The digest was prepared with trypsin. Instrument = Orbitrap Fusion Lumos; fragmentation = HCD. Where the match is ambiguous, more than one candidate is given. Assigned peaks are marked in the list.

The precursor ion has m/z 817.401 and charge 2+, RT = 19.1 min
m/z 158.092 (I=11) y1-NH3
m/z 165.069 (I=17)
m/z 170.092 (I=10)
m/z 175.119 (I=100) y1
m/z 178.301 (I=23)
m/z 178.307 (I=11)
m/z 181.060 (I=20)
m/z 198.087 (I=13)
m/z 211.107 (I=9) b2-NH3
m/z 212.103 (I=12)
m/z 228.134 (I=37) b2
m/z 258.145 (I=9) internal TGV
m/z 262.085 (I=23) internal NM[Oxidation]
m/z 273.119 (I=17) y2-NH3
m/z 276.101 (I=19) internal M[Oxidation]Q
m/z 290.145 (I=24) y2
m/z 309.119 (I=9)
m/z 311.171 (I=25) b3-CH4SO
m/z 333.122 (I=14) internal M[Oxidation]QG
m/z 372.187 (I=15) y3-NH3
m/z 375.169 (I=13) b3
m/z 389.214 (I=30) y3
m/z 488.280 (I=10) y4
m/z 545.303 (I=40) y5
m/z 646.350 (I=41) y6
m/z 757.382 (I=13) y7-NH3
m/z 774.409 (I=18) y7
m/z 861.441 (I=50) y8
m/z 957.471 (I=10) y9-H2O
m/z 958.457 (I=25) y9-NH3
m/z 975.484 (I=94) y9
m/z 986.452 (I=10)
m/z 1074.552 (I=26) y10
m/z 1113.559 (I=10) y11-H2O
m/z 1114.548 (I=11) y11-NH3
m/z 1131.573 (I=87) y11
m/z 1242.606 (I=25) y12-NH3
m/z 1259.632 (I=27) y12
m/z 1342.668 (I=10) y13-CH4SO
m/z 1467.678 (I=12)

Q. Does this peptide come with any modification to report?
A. Yes. Modification(s): oxidation on M3.

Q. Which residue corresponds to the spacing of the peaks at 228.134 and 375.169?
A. They sit 147.035 apart, and that matches methionine (M) with oxidation (residue mass 147.035).

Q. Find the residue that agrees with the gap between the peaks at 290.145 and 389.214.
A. A residue mass of 99.068, that of valine (V), matches the observed gap of 99.069.

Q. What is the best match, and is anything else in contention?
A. INM[Oxidation]QGVNSQTGVVDR (0.99)